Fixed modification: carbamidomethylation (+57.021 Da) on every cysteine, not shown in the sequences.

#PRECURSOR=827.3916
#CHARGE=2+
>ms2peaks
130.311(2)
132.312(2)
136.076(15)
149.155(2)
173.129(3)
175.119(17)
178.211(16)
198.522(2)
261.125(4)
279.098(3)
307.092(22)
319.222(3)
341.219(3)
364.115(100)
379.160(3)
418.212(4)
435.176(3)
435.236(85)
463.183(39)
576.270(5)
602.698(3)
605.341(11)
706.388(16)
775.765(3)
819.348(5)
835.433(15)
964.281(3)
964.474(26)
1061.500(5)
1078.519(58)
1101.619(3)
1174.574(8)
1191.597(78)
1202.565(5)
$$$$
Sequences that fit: {"[Formyl]-DYGVLNEETGIPYR": "85%"}
Elemental formula: C73H108N18O26
Calculated monoisotopic mass: 1652.7682 Da
Explained intensity: 89%
Protein match: thioredoxin-dependent peroxiredoxin (LOC113493007, A0A7E5VE60)
Protein positions: 181-194
Species: Trichoplusia ni
Precursor neutral mass: 1652.769 Da
Marked peaks:
  136.08 imm(Y)
  175.12 y(1)
  261.13 PY internal
  279.10 a(2)
  307.09 b(2)
  364.12 b(3)
  435.24 y(3)
  463.18 b(4)
  576.27 b(5)
  605.34 y(5)
  706.39 y(6)
  819.35 b(7)
  835.43 y(7)
  964.47 y(8)
  1061.50 y(9)-NH3
  1078.52 y(9)
  1174.57 y(10)-NH3
  1191.60 y(10)

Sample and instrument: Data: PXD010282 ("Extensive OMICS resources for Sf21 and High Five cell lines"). Organisms in this study: Spodoptera frugiperda and Trichoplusia ni. Conditions of this sample: strain: High Five; material: cells; extract: tryptic peptides, high pH reversed-phase prefractionated; method: MaxQuant Andromeda peak list, HCD FTMS. Protease used: trypsin. Fragments with a clear isotope pattern were recalculated as singly charged ions.